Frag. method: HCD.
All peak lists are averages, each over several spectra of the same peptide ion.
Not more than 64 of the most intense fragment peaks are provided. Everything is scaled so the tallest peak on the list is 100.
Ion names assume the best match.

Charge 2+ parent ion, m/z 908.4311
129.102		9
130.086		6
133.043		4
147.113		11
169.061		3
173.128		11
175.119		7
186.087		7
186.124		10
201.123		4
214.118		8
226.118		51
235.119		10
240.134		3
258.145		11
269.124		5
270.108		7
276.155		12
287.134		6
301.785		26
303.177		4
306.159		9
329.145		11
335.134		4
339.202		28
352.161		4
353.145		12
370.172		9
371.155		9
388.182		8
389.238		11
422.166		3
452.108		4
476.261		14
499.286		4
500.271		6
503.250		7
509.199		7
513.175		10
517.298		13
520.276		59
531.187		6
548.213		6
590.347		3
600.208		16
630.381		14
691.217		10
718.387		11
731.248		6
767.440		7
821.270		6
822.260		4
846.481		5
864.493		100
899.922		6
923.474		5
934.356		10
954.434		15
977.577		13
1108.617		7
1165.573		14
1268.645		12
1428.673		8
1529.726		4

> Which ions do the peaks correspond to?
y1-H2O 129.102; y1-NH3 130.086; Imm-C(cam) 133.043; y1 147.113; b2-NH3 169.061; b2 186.087; internal PH 235.119; y2-H2O 258.145; b3-H2O 269.124; b3-NH3 270.108; y2 276.155; b3 287.134; b4-H2O 370.172; b4-NH3 371.155; b4 388.182; y3 389.238; internal C(cam)C(cam)M 452.108; internal PHLQ 476.261; y4-H2O 499.286; y4-NH3 500.271; y4 517.298; b5-NH3 531.187; b5 548.213; y5 630.381; b6-NH3 691.217; internal PHLQIE 718.387; y6 767.440; b7-H2O 821.270; b7-NH3 822.260; y7-H2O 846.481; y7 864.493; prec-NH3++ 899.922; b8-H2O 934.356; y8 977.577; y9 1108.617; y10 1268.645; y11 1428.673; y12 1529.726

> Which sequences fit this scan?
- QGTTC(cam)C(cam)MIPHLQIEK | 99%

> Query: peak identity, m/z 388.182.
Peak at m/z 388.182, assigned b4: the first 4 residues (QGTT), charge 1+.

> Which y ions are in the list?
y1, y2, y3, y4, y5, y6, y7, y8, y9, y10, y11 and y12.

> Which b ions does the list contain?
b2, b3, b4 and b5.